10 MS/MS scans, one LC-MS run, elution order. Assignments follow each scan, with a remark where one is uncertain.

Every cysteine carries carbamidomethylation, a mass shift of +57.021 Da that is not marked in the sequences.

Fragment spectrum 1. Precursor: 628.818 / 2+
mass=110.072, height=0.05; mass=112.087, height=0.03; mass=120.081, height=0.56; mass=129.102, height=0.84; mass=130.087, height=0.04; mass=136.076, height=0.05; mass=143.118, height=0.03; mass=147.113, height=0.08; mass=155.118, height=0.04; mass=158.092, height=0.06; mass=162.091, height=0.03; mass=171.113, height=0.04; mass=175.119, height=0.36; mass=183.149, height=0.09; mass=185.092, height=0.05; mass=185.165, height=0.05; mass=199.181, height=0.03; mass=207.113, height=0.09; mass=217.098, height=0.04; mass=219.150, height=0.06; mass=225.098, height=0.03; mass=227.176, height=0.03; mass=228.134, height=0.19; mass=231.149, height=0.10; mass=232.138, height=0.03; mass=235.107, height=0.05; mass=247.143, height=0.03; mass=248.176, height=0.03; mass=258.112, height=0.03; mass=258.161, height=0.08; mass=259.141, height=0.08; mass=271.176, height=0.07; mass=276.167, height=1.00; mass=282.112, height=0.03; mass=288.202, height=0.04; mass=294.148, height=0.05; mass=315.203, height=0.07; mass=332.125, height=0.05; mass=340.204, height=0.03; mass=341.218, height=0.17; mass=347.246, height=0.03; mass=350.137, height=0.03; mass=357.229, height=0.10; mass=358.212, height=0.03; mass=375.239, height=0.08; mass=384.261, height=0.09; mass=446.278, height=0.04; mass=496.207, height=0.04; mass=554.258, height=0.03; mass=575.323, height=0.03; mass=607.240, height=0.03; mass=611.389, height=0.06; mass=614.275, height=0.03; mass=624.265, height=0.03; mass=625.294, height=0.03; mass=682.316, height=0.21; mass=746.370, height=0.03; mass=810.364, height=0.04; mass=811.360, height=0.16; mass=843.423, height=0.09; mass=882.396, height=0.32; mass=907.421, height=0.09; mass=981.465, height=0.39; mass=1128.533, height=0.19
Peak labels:
y(1) +R	175.119
y(4) +YDT	554.258
y(5) +A	625.294
y(6) +G	682.316
y(7) +Q(deam)	811.360
y(8) +A	882.396
y(10) +FV	1128.533
b(2) +KF	276.167
b(3) +V	375.239
b(4) +A	446.278
b(5) +Q(deam)	575.323
b(9)	981.465
y(1)-NH3	158.092
b(2)-H2O	258.161
b(2)-NH3	259.141
b(3)-H2O	357.229
b(3)-NH3	358.212
a(2)	248.176
a(3)	347.246
internal VA-CO	143.118
internal VA	171.113
internal AY-CO	207.113
internal FV-CO	219.150
internal AY	235.107
internal FV	247.143
internal AYD	350.137
imm R-NH3	112.087
imm F	120.081
imm Y	136.076
Suggested sequence: KFVAQ(deam)GAYDTR, probability 0.99
Mods: deamidation on Q5

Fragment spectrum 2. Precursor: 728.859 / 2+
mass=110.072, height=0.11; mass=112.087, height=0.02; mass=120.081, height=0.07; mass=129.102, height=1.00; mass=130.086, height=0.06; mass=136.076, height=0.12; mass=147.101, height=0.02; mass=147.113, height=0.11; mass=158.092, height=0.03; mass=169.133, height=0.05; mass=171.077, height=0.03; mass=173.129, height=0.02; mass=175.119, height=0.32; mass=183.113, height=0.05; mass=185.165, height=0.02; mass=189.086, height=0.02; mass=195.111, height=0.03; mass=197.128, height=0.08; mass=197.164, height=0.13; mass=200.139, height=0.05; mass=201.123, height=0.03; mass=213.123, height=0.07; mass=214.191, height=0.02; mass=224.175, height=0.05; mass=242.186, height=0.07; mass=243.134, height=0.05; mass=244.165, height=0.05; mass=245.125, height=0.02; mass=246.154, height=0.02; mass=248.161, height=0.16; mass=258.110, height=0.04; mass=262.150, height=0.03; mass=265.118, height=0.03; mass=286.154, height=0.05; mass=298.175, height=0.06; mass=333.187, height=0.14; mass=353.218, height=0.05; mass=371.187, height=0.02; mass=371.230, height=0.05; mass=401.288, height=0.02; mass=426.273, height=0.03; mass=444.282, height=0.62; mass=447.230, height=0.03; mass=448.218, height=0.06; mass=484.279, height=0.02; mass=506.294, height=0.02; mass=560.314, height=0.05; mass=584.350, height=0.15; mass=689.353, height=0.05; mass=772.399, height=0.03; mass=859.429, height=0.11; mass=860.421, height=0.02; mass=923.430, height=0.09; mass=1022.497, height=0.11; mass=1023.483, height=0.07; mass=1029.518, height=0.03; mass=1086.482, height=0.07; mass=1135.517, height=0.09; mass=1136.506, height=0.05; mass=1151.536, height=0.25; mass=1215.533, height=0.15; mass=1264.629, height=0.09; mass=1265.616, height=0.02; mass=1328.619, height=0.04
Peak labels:
y(1) +R	175.119
y(2) +S	262.150
y(3) +A	333.187
y(4) +N	447.230
y(5) +L	560.314
y(6) +Q(deam)	689.353
y(8) +SM(ox)	923.430
y(9) +Y	1086.482
y(10) +E	1215.533
y(11) +I	1328.619
b(2) +KI	242.186
b(3) +E	371.230
y(1)-NH3	158.092
y(2)-NH3	245.125
y(7)-CH4SO	772.399
y(8)-CH4SO	859.429
y(10)-CH4SO	1151.536
b(2)-H2O	224.175
b(3)-H2O	353.218
a(2)	214.191
imm R-NH3	112.087
imm Y	136.076
Suggested sequence: KIEYSM(ox)Q(deam)LNASR, probability 0.95; else KIEYSM(ox)QLN(deam)ASR, probability 0.05
The peaks do not settle the modification site.
Mods: oxidation on M6 and deamidation on Q7

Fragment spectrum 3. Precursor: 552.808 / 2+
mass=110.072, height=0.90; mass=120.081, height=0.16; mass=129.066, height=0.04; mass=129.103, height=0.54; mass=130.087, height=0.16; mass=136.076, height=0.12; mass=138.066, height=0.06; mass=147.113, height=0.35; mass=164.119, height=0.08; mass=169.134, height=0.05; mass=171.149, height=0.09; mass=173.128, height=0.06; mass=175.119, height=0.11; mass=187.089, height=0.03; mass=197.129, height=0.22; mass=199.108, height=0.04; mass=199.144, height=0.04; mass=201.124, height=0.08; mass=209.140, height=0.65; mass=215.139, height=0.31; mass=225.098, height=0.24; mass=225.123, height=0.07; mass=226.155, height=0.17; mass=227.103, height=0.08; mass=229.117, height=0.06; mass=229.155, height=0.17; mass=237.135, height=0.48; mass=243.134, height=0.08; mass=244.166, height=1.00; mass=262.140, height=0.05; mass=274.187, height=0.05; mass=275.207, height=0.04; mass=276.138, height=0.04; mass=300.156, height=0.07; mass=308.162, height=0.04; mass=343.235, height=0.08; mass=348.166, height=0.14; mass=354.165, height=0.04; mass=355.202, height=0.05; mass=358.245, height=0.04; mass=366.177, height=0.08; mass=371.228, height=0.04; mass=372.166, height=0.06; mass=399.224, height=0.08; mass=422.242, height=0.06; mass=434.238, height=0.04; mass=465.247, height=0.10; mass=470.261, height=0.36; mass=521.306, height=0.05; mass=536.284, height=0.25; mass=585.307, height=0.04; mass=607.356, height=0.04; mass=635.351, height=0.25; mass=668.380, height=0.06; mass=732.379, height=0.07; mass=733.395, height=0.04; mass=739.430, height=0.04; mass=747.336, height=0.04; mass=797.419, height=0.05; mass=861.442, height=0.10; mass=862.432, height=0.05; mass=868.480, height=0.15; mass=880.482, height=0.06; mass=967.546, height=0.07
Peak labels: -
Suggested sequence: not identified

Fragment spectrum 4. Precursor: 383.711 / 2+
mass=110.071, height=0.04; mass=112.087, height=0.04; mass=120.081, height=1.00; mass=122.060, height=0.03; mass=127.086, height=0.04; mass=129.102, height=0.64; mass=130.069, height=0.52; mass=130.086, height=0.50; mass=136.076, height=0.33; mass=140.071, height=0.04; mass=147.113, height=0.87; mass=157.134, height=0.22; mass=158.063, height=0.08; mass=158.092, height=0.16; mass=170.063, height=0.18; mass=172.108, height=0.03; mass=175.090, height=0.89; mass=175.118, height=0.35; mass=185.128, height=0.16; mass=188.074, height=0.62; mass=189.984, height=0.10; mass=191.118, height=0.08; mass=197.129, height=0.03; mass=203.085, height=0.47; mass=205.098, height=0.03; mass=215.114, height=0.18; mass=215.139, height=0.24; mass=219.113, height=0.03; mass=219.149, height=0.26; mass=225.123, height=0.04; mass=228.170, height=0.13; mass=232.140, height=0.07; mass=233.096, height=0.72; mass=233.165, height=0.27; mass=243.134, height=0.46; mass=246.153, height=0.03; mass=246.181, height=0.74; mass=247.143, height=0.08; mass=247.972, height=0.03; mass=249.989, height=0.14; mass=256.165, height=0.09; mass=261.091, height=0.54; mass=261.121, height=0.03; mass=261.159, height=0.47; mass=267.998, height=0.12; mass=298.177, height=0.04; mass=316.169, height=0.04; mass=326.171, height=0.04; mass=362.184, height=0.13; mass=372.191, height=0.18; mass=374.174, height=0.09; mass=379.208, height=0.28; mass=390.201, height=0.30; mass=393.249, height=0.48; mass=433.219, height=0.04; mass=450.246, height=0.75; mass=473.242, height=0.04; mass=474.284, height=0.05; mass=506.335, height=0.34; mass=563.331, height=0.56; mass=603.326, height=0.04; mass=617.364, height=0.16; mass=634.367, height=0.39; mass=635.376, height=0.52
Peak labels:
y(1) +R	175.118
y(2) +G	232.140
y(3) +F	379.208
y(4) +A	450.246
y(5) +I	563.331
y(6) +A	634.367
b(2) +MA	203.085
b(3) +I	316.169
y(1)-NH3	158.092
y(2)-NH3	215.114
y(3)-NH3	362.184
y(4)-NH3	433.219
a(2)	175.090
internal AIA	256.165
imm R-NH3	112.087
imm F	120.081
Suggested sequence: MAIAFGR as its M+1 isotope, probability 0.99
Mods: none

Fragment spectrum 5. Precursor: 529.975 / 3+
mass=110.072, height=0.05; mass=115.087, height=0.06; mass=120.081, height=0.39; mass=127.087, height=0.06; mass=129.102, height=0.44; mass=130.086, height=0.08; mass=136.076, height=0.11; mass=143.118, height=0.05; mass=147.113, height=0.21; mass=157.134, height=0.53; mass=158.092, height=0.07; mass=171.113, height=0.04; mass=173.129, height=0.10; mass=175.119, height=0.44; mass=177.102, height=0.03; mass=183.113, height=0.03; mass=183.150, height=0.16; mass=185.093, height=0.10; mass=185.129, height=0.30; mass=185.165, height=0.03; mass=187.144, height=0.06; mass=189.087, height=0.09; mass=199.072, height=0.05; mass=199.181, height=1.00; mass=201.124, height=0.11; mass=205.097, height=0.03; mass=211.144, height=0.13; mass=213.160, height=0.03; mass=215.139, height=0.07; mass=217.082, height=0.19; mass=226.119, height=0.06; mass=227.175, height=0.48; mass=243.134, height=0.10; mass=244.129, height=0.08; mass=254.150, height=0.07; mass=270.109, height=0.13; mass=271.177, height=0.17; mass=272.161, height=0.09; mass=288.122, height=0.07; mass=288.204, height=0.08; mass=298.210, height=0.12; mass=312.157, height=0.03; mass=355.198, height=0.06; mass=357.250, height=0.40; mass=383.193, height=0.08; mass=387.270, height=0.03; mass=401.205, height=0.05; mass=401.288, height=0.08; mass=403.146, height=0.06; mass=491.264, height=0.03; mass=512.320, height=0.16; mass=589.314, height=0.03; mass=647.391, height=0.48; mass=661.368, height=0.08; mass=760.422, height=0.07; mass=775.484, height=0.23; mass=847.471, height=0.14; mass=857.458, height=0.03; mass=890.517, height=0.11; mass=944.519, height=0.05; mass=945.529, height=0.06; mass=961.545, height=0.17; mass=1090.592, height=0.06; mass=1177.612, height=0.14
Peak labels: -
Suggested sequence: no reliable match

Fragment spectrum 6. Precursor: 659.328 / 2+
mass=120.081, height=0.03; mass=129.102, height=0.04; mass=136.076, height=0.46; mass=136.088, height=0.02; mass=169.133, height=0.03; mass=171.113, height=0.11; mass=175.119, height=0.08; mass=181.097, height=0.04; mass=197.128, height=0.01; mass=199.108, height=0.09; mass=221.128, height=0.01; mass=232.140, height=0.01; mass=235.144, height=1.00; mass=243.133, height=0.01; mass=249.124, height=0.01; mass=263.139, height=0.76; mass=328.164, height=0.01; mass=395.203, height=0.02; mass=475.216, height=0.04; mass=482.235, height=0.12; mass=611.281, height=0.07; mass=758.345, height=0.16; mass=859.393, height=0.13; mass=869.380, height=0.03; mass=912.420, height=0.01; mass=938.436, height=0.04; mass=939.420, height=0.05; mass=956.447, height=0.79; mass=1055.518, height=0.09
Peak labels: -
Suggested sequence: unknown

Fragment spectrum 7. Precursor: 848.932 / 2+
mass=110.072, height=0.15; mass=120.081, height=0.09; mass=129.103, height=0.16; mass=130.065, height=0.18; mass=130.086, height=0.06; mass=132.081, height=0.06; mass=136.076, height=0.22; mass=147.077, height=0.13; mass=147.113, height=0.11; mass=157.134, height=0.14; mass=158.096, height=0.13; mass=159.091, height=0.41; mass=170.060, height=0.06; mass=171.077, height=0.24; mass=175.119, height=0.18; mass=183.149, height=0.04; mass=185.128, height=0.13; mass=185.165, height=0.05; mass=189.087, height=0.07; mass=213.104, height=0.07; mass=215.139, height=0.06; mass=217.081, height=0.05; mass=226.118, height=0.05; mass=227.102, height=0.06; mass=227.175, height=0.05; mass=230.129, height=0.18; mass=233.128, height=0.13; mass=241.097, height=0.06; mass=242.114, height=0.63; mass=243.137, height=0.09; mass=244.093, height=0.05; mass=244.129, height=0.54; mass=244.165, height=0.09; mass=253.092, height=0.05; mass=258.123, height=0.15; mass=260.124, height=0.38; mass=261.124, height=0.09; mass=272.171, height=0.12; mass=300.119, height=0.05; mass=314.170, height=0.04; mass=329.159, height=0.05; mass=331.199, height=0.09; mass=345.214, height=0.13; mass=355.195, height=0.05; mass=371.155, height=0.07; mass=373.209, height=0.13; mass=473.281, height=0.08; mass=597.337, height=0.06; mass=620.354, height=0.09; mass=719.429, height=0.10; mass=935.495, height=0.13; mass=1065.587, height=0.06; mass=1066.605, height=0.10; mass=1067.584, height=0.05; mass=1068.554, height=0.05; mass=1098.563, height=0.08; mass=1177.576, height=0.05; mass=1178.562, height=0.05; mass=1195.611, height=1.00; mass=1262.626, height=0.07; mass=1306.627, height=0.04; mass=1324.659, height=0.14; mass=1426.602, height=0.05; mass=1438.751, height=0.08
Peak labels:
y(1) +K	147.113
y(2) +P	244.165
y(3) +S	331.199
y(9)	1065.587
b(2) +WA	258.123
b(3) +A	329.159
y(1)-H2O	129.103
y(1)-NH3	130.086
y(3)-NH3	314.170
a(2)	230.129
imm Y	136.076
imm W	159.091
Suggested sequence: WAAGDEPLYYVVSPK as its M+2 isotope, probability 0.80; else none of these, probability 0.20

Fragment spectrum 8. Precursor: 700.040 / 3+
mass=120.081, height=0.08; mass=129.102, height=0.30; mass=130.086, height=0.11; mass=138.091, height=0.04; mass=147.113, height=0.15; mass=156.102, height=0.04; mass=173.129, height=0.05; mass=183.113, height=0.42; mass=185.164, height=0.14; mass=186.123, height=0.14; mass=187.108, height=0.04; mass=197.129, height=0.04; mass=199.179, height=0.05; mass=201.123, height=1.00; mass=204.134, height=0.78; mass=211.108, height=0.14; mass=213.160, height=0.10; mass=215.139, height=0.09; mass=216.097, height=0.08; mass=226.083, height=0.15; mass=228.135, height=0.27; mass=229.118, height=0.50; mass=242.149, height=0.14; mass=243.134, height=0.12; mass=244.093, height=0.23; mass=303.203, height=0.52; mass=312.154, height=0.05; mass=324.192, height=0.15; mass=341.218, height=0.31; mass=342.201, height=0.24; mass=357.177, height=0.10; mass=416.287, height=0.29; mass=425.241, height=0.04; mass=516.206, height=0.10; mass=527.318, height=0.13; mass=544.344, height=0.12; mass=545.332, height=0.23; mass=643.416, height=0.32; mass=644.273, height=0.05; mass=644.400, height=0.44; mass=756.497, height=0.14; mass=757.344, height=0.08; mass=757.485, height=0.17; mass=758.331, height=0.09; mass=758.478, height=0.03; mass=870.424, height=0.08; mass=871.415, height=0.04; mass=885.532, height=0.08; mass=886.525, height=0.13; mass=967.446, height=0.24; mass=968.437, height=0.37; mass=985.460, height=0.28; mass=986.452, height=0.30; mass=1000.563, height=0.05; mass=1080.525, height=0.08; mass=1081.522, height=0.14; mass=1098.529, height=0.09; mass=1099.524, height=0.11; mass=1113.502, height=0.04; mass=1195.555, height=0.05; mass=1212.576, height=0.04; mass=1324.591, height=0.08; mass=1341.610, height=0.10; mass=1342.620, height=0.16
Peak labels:
y(1) +K	147.113
y(2) +G	204.134
y(3) +V	303.203
y(4) +L	416.287
y(5) +Q(deam)	545.332
y(6) +V	644.400
y(7) +I	757.485
y(8) +E	886.525
y(9) +N	1000.563
b(2) +EV	229.118
b(3) +L	342.201
b(7)	870.424
b(8) +D	985.460
b(9) +L	1098.529
b(10) +N	1212.576
b(11) +E	1341.610
y(1)-H2O	129.102
y(1)-NH3	130.086
y(2)-H2O	186.123
y(2)-NH3	187.108
b(2)-H2O	211.108
b(3)-H2O	324.192
b(8)-H2O	967.446
b(8)-NH3	968.437
b(9)-H2O	1080.525
b(9)-NH3	1081.522
b(10)-NH3	1195.555
b(11)-NH3	1324.591
a(2)	201.123
internal VL-CO	185.164
internal VL	213.160
internal EI-CO	215.139
internal NE-CO	216.097
internal NE-H2O	226.083
internal LN	228.135
internal LQ	242.149
internal EI	243.134
internal NE	244.093
internal VLQ	341.218
internal LNE	357.177
internal REDD	516.206
b(9) 13C	1099.524
b(11) 13C	1342.620
Suggested sequence: EVLQREDDLNEIVQ(deam)LVGK, probability 0.75; else EVLQREDDLN(deam)EIVQLVGK, probability 0.15
The peaks do not settle the modification site.

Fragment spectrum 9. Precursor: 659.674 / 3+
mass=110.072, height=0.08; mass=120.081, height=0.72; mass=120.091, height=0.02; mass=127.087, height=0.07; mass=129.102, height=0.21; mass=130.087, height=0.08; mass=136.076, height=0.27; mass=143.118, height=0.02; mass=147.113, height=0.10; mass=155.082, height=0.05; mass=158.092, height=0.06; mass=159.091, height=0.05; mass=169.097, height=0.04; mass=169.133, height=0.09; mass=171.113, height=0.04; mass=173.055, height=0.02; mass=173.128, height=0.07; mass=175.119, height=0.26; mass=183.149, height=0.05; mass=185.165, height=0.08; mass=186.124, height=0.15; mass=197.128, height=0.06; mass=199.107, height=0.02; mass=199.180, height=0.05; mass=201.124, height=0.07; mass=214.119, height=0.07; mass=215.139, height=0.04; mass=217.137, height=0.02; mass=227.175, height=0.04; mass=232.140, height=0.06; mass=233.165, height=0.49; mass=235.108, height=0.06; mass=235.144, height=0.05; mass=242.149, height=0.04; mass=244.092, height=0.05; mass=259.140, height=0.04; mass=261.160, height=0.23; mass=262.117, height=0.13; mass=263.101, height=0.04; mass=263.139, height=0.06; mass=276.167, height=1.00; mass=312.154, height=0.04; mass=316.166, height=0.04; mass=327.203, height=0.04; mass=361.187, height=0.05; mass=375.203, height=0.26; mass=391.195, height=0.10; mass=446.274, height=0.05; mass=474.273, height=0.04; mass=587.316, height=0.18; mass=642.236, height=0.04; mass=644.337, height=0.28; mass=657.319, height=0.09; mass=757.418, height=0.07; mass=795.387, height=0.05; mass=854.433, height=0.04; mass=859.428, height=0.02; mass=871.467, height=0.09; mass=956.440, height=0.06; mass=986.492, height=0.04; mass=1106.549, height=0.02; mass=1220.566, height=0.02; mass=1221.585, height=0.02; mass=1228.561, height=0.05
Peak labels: -
Suggested sequence: unknown

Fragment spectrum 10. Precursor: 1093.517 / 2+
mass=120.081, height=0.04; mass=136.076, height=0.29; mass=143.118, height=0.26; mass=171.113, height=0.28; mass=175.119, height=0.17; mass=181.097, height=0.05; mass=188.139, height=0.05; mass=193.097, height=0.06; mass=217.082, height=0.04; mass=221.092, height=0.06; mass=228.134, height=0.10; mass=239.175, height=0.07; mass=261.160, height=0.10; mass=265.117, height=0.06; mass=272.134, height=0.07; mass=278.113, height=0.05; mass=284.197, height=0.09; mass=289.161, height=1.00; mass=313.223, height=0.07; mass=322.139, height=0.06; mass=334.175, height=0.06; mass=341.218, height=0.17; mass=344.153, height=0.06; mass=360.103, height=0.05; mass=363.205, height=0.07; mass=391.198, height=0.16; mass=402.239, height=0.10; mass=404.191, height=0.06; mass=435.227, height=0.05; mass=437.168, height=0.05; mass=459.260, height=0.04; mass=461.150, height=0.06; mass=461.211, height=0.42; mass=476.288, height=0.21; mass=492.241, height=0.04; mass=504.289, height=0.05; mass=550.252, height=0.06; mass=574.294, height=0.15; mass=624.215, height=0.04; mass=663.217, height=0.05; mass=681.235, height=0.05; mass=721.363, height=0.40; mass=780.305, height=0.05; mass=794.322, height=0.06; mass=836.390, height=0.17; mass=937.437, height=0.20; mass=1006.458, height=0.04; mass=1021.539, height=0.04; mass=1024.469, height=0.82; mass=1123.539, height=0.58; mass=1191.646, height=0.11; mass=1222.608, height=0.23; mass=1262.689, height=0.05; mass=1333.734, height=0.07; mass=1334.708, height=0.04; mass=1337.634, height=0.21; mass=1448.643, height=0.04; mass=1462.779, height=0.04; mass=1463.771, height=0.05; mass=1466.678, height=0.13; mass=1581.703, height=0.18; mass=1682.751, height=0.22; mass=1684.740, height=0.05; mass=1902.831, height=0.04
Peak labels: -
Suggested sequence: unknown

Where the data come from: Digestion protease: trypsin. MS/MS acquired on Q Exactive.